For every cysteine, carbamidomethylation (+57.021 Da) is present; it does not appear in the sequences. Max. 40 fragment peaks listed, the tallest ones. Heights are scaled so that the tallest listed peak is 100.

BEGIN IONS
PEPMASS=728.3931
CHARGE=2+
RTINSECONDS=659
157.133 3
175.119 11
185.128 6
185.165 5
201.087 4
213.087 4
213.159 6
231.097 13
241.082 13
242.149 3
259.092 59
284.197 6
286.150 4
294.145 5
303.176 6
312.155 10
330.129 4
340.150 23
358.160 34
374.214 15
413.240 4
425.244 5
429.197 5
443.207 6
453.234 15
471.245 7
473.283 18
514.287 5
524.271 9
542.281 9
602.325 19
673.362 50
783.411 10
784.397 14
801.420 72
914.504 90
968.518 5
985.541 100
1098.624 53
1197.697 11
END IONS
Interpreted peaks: y1 (175.119), y2 (303.176), y3 (374.214), y4 (473.283), y5 (602.325), y6 (673.362), y7 (801.420), y8 (914.504), y9 (985.541), y10 (1098.624), y11 (1197.697), b2 (259.092), b3 (358.160), b4 (471.245), b5 (542.281), y2-17 (286.150), y7-17 (784.397), y9-17 (968.518), b2-18 (241.082), b3-18 (340.150), b4-18 (453.234), b5-18 (524.271), a2 (231.097), a5 (514.287), LA-28 internal (157.133), LA internal (185.128), VL-28 internal (185.165), AE internal (201.087), VL internal (213.159), LQ internal (242.149), VLA internal (284.197), EVLA internal (413.240)
Candidate peptides:
#1 EEVLALQAEVAQR [99%]
Modifications: none
Calculated mass: 1454.7729 Da
Share of listed intensity explained: 93%
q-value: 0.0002
Neutral mass: 1454.772 Da
Residues the ladder does not order: none

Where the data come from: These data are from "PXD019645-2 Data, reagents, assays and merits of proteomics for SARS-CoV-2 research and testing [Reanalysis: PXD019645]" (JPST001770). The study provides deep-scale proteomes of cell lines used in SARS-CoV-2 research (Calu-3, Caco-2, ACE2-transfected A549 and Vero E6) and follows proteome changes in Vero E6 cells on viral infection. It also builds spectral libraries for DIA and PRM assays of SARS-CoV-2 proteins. Enzyme used for proteolysis: trypsin. The mass spectrometer was Orbitrap Fusion Lumos.